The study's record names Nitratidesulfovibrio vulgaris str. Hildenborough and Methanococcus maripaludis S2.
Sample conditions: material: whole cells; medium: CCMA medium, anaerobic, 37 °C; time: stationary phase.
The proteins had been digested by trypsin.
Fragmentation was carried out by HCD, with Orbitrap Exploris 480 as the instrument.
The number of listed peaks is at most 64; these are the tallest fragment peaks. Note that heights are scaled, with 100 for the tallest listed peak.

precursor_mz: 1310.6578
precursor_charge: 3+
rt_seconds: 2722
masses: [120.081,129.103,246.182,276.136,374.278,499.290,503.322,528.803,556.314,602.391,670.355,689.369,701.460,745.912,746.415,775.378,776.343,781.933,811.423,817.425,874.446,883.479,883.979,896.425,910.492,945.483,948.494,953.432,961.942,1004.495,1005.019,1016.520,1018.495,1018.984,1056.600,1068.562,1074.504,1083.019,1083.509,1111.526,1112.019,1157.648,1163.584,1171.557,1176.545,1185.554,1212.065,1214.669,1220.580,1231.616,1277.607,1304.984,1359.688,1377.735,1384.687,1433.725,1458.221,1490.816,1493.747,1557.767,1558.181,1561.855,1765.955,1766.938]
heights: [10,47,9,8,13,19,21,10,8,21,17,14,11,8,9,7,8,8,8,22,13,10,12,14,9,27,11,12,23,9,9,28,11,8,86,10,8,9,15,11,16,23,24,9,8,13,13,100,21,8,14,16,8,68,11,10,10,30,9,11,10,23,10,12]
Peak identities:
y2 +VK	246.182
y3 +K	374.278
y4 +E	503.322
y5 +V	602.391
y6 +V	701.460
y9 +PEE	1056.600
y9++	528.803
y10 +T	1157.648
y11 +G	1214.669
y12 +Y	1377.735
y12++	689.369
y13 +L	1490.816
y13++	745.912
y14 +A	1561.855
y16 +GF	1765.955
y16++	883.479
b5	499.290
b6 +G	556.314
b7 +N	670.355
b8 +F	817.425
b9 +G	874.446
b10 +A	945.483
b11 +A	1016.520
b12 +F	1163.584
b15 +GNV	1433.725
b18++ +DEN	896.425
b19++ +M	961.942
b20++ +L	1018.495
b22++ +EG	1111.526
b24++ +FA	1220.580
y1-H2O	129.103
b19-NH3++	953.432
b21-NH3++	1074.504
b23-NH3++	1176.545
b24-NH3++	1212.065
precursor-NH3+++	1304.984
internal FGA	276.136
imm. F	120.081
y13++ isotope	746.415
y16++ isotope	883.979
b22++ isotope	1112.019
Candidate: AGLKEGNFGAAFGNVDENMLEGFALYGTPEEVVEKVK
Certainty: very high
Elemental formula: C176H269N43O57S
Calculated mass: 3928.9193 Da
Mass error: +8.2 ppm
Bonds covered: 25 of 36
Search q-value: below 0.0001
Protein match: 5,10-methylenetetrahydromethanopterin reductase (mer, Q6M159)
Protein's organism: Methanococcus maripaludis
Precursor neutral mass: 3928.952 Da
Order not fixed by the main ion series: A1-E5, G13-V15, D16-N18, P29-E31, V36-K37